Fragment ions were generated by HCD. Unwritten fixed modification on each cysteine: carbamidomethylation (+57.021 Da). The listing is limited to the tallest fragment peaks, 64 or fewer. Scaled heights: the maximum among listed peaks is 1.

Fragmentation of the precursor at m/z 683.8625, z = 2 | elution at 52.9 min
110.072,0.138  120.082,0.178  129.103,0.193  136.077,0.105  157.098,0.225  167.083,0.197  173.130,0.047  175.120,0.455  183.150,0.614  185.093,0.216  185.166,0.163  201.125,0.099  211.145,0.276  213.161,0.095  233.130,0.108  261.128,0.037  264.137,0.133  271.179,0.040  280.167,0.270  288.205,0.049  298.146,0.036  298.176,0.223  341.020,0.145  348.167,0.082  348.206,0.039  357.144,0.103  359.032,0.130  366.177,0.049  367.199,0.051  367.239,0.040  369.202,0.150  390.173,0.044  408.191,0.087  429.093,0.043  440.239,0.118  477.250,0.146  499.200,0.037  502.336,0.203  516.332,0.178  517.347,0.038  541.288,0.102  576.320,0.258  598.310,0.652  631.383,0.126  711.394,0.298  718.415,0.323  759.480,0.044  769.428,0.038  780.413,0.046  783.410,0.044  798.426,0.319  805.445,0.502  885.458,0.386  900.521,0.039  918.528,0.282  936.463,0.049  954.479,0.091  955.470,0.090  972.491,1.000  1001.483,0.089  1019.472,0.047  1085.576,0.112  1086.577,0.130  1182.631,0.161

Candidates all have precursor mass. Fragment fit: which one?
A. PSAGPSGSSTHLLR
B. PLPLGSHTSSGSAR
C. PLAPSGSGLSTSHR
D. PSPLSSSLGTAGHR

Answer: D
The counts of b and y ions that match are 4 for A, 3 for B, 3 for C and 12 for D.

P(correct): 99%
Annotation: 110.07 (imm. H); 157.10 (a2+); 167.08 (b2-H2O+); 173.13 (LS-CO internal); 175.12 (y1+); 183.15 (PL-CO internal); 185.09 (b2+); 201.13 (LS internal); 211.15 (PL internal); 264.14 (b3-H2O+); 280.17 (SPL-H2O internal); 298.18 (SPL internal); 369.20 (y3+); 440.24 (y4+); 541.29 (y5+); 598.31 (y6+); 711.39 (y7+); 780.41 (y8-H2O+); 798.43 (y8+); 885.46 (y9+); 954.48 (y10-H2O+); 955.47 (y10-NH3+); 972.49 (y10+); 1085.58 (y11+); 1086.58 (y11+ M+1); 1182.63 (y12+)